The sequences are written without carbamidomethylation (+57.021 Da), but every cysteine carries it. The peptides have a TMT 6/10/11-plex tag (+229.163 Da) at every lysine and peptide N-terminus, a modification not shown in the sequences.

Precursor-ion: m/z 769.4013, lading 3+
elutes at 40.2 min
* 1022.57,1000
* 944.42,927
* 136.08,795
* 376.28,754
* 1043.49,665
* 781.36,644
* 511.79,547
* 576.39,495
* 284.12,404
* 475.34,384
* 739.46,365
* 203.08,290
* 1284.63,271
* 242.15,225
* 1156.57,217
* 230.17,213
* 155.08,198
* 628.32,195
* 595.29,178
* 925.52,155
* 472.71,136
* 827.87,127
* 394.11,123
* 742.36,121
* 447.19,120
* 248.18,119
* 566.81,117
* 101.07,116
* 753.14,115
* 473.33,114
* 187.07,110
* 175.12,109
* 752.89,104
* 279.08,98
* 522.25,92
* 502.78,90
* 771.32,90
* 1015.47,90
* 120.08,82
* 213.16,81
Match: YSDGEYVLQPGEYTVK [very high]
PTMs: only the fixed ones
Molecular formula: C100[13C]8H162N20[15N]2O33
Calculated monoisotopic mass: 2305.1884 Da
Mass error: -2.7 ppm
Matched intensity: 82%
Protein: Tyrosine--tRNA ligase (tyrS, A0A6P1ZFN9)
Location: 364-379
Stretches of unproven order: Y1-D3, G4-E5, G11-E12
Explained peaks:
* 101.07 = immonium Q
* 136.08 = immonium Y
* 155.08 = internal PG
* 187.07 = internal GE
* 213.16 = internal VL
* 230.17 = tag ion
* 242.15 = internal LQ
* 284.12 = internal PGE
* 376.28 = y1
* 447.19 = internal PGEY
* 475.34 = y2
* 502.78 = y7-H2O^2+
* 511.79 = y7^2+
* 566.81 = y8-H2O^2+
* 576.39 = y3
* 595.29 = b3
* 739.46 = y4
* 781.36 = b5
* 925.52 = y6
* 944.42 = b6
* 1022.57 = y7
* 1043.49 = b7
* 1156.57 = b8
* 1284.63 = b9

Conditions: Sample source (organism): Oceanidesulfovibrio marinus. Recorded for this sample: run type: fraction series; strain: CS1; material: cells. Digestion of the proteins employed trypsin. Note that the data were acquired on Q Exactive Plus with HCD fragmentation.